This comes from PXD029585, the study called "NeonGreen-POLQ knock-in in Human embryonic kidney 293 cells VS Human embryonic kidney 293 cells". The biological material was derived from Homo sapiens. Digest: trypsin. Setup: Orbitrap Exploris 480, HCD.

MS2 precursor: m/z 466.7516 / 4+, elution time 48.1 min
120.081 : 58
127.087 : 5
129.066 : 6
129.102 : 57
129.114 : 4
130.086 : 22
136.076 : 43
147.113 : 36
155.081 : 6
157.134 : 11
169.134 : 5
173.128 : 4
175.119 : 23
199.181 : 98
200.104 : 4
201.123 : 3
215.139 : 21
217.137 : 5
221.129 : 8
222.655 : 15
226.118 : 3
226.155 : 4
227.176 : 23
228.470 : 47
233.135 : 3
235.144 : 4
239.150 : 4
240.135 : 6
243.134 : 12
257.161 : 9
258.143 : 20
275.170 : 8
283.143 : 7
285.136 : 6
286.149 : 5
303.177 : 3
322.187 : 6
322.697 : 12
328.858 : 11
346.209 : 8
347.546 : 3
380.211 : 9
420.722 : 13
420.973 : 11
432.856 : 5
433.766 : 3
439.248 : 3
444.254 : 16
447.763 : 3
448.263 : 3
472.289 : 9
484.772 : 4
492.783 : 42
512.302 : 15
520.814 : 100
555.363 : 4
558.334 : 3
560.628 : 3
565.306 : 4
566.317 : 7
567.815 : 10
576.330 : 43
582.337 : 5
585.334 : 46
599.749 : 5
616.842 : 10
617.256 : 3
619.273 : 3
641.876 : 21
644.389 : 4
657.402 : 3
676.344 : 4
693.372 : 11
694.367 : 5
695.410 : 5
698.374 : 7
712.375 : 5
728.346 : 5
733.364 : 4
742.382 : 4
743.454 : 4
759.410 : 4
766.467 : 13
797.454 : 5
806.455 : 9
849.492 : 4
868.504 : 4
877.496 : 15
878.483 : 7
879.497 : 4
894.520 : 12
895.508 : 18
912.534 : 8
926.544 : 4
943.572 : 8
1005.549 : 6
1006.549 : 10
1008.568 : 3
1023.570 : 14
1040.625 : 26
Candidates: {"ALHFYTFPKDAELRR": "high, 99%"}
Calculated mass: 1862.9792 Da
Precursor mass error: -1.0 ppm
Explained intensity: 25%
Taxon: Homo sapiens
Stretches of unproven order: A1-L2, A11-E12, L13-R14
Peak assignments:
175.119 → y1
222.655 → y3(2+)
644.389 → y5
322.697 → y5(2+)
759.410 → y6
380.211 → y6(2+)
444.254 → y7(2+)
492.783 → y8(2+)
328.858 → y8(3+)
566.317 → y9(2+)
616.842 → y10(2+)
698.374 → y11(2+)
560.628 → y13(3+)
420.722 → y13(4+)
322.187 → b3
733.364 → b6
742.382 → y6-NH3
157.134 → a2
120.081 → imm(F)
129.114 → imm(R)
136.076 → imm(Y)
420.973 → y13(4+)+i